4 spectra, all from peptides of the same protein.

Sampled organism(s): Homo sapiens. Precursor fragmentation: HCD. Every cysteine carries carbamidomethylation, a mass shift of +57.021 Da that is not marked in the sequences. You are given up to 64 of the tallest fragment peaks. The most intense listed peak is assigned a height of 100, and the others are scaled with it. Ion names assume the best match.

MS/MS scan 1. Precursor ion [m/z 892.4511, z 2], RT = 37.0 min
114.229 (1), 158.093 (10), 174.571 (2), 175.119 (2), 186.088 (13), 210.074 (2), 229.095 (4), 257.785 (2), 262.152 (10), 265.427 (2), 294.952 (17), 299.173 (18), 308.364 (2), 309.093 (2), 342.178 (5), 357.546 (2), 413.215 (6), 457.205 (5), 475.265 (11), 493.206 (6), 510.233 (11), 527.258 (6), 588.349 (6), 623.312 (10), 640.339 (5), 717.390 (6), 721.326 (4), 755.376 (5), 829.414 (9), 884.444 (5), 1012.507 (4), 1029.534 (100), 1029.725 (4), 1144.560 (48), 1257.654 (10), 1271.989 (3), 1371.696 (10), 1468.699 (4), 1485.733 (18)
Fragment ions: y1 = 175.119; y2 = 262.152; y4 = 475.265; y5 = 588.349; y6 = 717.390; y9 = 1029.534; y10 = 1144.560; y11 = 1257.654; y12 = 1371.696; y13 = 1485.733; b2 = 186.088; b3 = 299.173; b4 = 413.215; b5 = 527.258; b6 = 640.339; b7 = 755.376; y9-NH3 = 1012.507; y13-NH3 = 1468.699; b5-NH3 = 510.233; b6-NH3 = 623.312; a2 = 158.093; int. NN = 229.095; int. LNN = 342.178; int. NNLD = 457.205
Ranked matches:
* NALNNLDPNTELNVSR [very strong]

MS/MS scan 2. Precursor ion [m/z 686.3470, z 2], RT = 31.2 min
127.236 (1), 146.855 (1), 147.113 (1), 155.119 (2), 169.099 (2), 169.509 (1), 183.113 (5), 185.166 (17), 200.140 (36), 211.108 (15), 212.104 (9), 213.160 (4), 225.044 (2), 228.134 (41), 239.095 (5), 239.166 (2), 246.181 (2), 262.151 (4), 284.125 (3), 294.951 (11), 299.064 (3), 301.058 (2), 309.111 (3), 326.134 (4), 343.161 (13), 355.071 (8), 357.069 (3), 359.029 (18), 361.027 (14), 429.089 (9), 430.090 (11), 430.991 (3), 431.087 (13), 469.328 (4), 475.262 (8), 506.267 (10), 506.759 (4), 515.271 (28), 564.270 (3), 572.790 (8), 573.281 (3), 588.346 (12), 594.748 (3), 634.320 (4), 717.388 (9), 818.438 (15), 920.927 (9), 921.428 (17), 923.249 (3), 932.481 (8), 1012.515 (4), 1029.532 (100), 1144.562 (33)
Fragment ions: y2 = 262.151; y4 = 475.262; y5 = 588.346; y6 = 717.388; y7 = 818.438; y8 = 932.481; y9 = 1029.532; y9(2+) = 515.271; y10 = 1144.562; b2 = 228.134; b3 = 343.161; y9-NH3 = 1012.515; y9-H2O(2+) = 506.267; y9-NH3(2+) = 506.759; y10-NH3(2+) = 564.270; b2-NH3 = 211.108; b3-NH3 = 326.134; a2 = 200.140; int. PN = 212.104
Ranked matches:
* NLDPNTELNVSR [very strong]

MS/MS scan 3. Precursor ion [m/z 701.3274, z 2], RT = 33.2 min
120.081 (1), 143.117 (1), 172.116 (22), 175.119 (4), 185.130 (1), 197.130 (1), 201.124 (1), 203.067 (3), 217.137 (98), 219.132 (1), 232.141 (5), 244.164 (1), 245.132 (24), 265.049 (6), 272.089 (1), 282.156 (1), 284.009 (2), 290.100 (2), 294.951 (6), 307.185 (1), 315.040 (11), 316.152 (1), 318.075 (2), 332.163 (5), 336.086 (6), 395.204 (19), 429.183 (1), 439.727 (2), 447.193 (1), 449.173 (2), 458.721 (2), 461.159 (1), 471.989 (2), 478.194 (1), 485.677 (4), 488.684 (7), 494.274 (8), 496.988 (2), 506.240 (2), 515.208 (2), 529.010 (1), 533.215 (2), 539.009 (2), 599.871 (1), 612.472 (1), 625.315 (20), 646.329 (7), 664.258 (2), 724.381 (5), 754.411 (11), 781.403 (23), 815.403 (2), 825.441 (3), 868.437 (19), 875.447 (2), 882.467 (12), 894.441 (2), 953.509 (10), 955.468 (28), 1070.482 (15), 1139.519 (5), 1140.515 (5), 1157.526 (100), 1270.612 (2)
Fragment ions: y1 = 175.119; y2 = 232.141; y3 = 395.204; y4 = 494.274; y5 = 625.315; y6 = 724.381; y7 = 781.403; y8 = 868.437; y9 = 955.468; y11 = 1157.526; y12 = 1270.612; b2 = 245.132; b3 = 332.163; b4 = 447.193; y11-H2O = 1139.519; b4-H2O = 429.183; a2 = 217.137; int. IS = 201.124; int. SD = 203.067; int. SDS-H2O = 272.089; int. SDS = 290.100; int. ISD = 316.152; y11-H2O M+1 = 1140.515
Ranked matches:
* MISDSSGVMVYGR [very strong]

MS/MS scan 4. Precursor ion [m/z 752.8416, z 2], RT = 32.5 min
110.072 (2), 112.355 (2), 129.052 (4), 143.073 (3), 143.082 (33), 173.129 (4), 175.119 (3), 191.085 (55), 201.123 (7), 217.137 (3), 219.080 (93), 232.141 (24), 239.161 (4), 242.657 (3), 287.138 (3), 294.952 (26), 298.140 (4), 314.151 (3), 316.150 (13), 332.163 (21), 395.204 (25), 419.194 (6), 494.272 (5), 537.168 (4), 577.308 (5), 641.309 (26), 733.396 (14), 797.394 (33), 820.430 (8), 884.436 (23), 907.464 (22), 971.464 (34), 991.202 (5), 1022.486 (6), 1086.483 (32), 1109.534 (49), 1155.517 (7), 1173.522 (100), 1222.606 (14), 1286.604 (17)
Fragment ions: y1 = 175.119; y2 = 232.141; y3 = 395.204; y4 = 494.272; y5 = 641.309; y7 = 797.394; y8 = 884.436; y9 = 971.464; y10 = 1086.483; y11 = 1173.522; y12 = 1286.604; b2 = 219.080; b3 = 332.163; b4 = 419.194; y5-CH4SO = 577.308; y7-CH4SO = 733.396; y8-CH4SO = 820.430; y9-CH4SO = 907.464; y10-CH4SO = 1022.486; y11-H2O = 1155.517; y12-CH4SO = 1222.606; b3-H2O = 314.151; a2 = 191.085; int. IS-CO = 173.129; int. IS = 201.123; int. ISD-H2O = 298.140; int. ISD = 316.150
Ranked matches:
* SMISDSSGVM[+15.9949]VYGR [very strong]

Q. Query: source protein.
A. Dystrobrevin alpha (DTNA, Q9Y4J8).

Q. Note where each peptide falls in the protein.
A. NALNNLDPNTELNVSR (65-80), NLDPNTELNVSR (69-80), SMISDSSGVMVYGR (153-166), MISDSSGVMVYGR (154-166).

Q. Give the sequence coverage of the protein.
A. They cover 4% of the protein, 30 of its 743 residues.